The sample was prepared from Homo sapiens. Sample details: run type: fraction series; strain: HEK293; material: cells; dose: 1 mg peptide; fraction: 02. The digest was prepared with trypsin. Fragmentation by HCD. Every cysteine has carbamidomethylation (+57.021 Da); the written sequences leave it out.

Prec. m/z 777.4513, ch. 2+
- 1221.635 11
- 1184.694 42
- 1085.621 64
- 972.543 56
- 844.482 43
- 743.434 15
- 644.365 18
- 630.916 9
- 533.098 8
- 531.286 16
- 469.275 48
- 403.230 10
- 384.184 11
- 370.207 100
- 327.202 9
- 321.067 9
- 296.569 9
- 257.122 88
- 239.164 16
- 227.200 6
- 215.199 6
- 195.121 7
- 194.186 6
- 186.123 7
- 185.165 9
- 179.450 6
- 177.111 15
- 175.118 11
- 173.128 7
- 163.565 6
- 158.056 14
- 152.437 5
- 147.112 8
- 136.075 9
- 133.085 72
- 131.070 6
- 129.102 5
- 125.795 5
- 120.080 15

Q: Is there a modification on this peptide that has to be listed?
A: Yes, the peptide is modified: carbamylation on the N-terminus.

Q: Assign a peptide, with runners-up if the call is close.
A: (carb)-NVIVLQTVLQEVR
Posterior probability: 99%

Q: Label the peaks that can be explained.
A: 175.12 y(1) +R, 403.23 y(3) +EV, 531.29 y(4) +Q, 644.37 y(5) +L, 743.43 y(6) +V, 844.48 y(7) +T, 972.54 y(8) +Q, 1085.62 y(9) +L, 1184.69 y(10) +V, 158.06 b(1) +(carb)-N, 257.12 b(2) +V, 370.21 b(3) +I, 469.28 b(4) +V

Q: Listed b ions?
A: b1, b2, b3 and b4.

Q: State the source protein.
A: Exosome complex exonuclease RRP44 (DIS3, Q9Y2L1), residues 87 to 99.

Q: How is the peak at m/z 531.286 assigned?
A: The m/z 531.286 peak is y(4), meaning the last 4 residues (QEVR), charge 1+.